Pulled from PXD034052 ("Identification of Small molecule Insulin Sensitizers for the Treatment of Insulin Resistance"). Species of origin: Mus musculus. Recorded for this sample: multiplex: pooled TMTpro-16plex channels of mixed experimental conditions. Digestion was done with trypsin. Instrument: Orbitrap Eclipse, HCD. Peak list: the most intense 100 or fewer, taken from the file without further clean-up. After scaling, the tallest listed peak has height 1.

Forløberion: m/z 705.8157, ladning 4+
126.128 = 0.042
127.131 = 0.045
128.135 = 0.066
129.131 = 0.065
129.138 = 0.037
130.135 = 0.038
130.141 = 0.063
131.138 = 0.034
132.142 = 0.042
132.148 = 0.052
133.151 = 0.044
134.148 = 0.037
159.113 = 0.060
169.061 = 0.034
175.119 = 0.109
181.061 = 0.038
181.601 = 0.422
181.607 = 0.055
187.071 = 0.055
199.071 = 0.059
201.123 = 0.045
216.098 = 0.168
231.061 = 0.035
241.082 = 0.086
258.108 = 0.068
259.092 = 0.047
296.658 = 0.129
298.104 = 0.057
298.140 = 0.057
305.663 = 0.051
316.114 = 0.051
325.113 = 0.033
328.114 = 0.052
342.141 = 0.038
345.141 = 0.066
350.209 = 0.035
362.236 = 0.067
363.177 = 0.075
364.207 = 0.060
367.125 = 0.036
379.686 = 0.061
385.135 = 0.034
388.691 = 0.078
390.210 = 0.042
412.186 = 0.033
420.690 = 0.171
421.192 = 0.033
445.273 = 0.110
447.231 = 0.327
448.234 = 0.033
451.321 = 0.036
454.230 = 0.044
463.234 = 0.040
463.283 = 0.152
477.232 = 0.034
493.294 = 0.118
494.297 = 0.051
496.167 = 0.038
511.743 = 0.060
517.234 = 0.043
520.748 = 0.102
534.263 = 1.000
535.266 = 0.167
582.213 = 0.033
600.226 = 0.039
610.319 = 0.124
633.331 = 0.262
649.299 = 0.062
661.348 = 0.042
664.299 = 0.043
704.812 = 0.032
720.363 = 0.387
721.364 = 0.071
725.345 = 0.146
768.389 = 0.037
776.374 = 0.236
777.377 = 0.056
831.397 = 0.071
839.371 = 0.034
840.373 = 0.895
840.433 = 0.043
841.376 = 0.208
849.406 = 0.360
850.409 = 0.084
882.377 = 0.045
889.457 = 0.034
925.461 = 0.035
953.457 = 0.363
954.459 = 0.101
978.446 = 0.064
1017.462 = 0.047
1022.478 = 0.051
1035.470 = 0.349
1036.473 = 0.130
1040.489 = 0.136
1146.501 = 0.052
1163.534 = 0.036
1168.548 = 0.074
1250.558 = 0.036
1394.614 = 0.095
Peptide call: [TMTpro]-GTM[Oxidation]DDISQEEGSSQGEESVSGSQR (confidence 0.99)
Molecular formula: C103[13C]7H179N31[15N]2O51S; Precursor mass error: +0.5 ppm; Matched intensity: 76%; Cleavages seen: 20 of 23; Taxon: Mus musculus; Observed mass: 2819.234 Da; Order not fixed by the main ion series: G11-S12, S22-Q23
Assignments: 175.119 y1+ | 390.210 y3+ | 447.231 y4+ | 534.263 y5+ | 633.331 y6+ | 720.363 y7+ | 849.406 y8+ | 978.446 y9+ | 1035.470 y10+ | 1163.534 y11+ | 1250.558 y12+ | 1394.614 y14+ | 362.236 b1+ | 463.283 b2+ | 610.319 b3+ | 725.345 b4+ | 840.373 b5+ | 953.457 b6+ | 1040.489 b7+ | 1168.548 b8+ | 517.234 y5-NH3+ | 831.397 y8-H2O+ | 1017.462 y10-H2O+ | 1146.501 y11-NH3+ | 882.377 y17-NH3++ | 445.273 b2-H2O+ | 661.348 b4-CH4SO+ | 776.374 b5-CH4SO+ | 889.457 b6-CH4SO+ | 1022.478 b7-H2O+ | 925.461 a6+ | 169.061 int(EG-H2O) | 187.071 int(EG) | 201.123 int(IS) | 216.098 int(SQ) | 231.061 int(DD) | 241.082 int(EE-H2O) | 258.108 int(QE) | 259.092 int(EE) | 298.104 int(EEG-H2O) | 316.114 int(EEG) | 345.141 int(SQE) | 126.128 tag reporter | 127.131 tag reporter | 128.135 tag reporter | 129.131 tag reporter | 129.138 tag reporter | 130.135 tag reporter | 130.141 tag reporter | 131.138 tag reporter | 132.142 tag reporter | 132.148 tag reporter | 133.151 tag reporter | 134.148 tag reporter | 448.234 y4+ M+1 | 535.266 y5+ M+1 | 721.364 y7+ M+1 | 777.377 b5-CH4SO+ M+1 | 841.376 b5+ M+1 | 850.409 y8+ M+1 | 954.459 b6+ M+1 | 1036.473 y10+ M+1